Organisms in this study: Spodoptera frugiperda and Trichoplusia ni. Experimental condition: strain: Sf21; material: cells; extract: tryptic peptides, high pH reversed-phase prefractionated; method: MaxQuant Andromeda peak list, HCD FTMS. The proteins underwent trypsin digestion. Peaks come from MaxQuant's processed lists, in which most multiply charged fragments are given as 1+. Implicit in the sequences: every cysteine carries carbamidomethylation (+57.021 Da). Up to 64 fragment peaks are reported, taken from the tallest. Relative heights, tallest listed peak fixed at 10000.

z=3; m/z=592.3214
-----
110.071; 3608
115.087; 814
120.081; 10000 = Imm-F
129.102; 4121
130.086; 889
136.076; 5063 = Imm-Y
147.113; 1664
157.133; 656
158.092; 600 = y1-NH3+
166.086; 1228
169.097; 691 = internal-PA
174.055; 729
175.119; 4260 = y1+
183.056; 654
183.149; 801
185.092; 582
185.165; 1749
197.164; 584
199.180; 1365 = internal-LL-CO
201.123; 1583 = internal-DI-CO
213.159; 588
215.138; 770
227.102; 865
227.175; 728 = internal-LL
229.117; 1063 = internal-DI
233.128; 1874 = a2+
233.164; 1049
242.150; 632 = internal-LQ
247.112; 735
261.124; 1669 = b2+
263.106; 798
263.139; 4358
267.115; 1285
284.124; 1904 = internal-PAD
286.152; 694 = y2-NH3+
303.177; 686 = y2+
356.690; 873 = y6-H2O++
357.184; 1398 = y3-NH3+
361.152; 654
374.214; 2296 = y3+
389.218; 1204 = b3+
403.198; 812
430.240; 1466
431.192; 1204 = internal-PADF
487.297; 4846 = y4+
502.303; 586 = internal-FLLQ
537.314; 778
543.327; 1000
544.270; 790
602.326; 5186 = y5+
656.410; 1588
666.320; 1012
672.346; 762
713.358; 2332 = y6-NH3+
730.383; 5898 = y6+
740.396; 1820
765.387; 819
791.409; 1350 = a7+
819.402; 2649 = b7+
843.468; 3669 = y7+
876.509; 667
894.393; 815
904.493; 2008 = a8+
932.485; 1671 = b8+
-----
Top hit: PYKPADFLLQDIAQR
ID confidence: 0.99
PTMs: none | Precursor mass error: +0.6 ppm | Intensity explained: 63% | Bond coverage: 10 of 14 | Precursor neutral mass: 1773.942 Da | Residues the ladder does not order: P1-Y2, P4-F7